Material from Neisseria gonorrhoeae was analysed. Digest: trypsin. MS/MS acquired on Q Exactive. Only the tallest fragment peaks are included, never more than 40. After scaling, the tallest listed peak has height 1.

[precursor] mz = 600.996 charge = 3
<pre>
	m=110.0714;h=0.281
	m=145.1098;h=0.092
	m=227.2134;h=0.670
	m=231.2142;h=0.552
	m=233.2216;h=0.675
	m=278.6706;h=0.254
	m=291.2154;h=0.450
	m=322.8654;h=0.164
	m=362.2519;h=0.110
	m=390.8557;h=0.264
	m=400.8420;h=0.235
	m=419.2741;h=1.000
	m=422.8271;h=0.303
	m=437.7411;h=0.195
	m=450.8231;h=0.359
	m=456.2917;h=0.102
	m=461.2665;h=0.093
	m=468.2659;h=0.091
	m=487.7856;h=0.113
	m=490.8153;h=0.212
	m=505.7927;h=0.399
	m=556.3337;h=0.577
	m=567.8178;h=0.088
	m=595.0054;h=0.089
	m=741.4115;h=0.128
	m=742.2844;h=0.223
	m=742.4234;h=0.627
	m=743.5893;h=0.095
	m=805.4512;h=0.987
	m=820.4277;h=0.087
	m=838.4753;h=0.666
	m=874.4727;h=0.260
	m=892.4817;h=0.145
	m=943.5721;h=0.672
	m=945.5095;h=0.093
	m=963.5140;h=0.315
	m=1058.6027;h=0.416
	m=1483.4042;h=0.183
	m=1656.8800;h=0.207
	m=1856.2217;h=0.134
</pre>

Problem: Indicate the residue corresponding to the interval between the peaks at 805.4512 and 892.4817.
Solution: Gap of 87.0305 observed, consistent with residue mass 87.0320 for serine (S).

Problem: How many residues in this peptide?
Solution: The peptide is 13 residues long.

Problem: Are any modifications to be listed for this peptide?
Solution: Yes, specifically an iTRAQ 4-plex tag on the N-terminus, carbamidomethylation on C1, an iTRAQ 4-plex tag on K2 and an iTRAQ 4-plex tag on K13.

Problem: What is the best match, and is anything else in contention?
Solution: [iTRAQ4plex]-C[Carbamidomethyl]K[iTRAQ4plex]IDSAPGQHGAK[iTRAQ4plex] (99%)

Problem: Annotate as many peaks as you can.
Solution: {"y3": 419.2741, "b4": 805.4512, "y7": 838.4753, "y4": 556.3337, "y1": 291.2154, "b6": 963.5140, "imm H": 110.0714, "b5-H2O": 874.4727, "y4^2": 278.6706, "b5-H2O^2": 437.7411, "b5": 892.4817, "y6": 741.4115, "y2": 362.2519, "b6-H2O": 945.5095, "tag ion": 145.1098}

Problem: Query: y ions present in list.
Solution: y1, y2, y3, y4, y6 and y7.

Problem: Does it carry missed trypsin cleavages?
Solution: Total missed: 1 (after K2).